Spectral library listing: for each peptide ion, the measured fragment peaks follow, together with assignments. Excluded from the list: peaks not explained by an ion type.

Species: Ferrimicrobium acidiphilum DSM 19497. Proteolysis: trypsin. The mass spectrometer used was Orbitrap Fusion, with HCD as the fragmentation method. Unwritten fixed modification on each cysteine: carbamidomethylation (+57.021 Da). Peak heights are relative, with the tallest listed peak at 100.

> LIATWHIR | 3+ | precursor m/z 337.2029
110.071;11% (imm H)
145.097;19% (int. AT-CO)
155.081;3% (int. AT-H2O)
157.133;11% (int. IA-CO)
159.091;52% (imm W)
173.092;9% (int. AT)
175.118;29% (y1)
185.128;10% (int. IA)
199.180;50% (a2)
213.134;18% (y3^2+)
223.155;5% (int. HI-CO)
227.175;7% (b2)
251.149;5% (int. HI)
260.139;14% (int. TW-CO)
288.133;4% (int. TW)
288.203;27% (y2)
297.661;32% (y4-NH3^2+)
306.174;23% (y4^2+)
324.146;8% (int. WH)
347.692;4% (y5-H2O^2+)
356.698;20% (y5^2+)
383.212;11% (y6-H2O^2+)
392.216;15% (y6^2+)
408.234;11% (y3-NH3)
409.243;4% (b7-H2O^2+)
425.262;100% (y3)
594.313;7% (y4-NH3)
611.341;79% (y4)
695.368;4% (y5-NH3)
712.389;51% (y5)
765.420;8% (y6-H2O)
783.425;38% (y6)
Est. probability: 0.99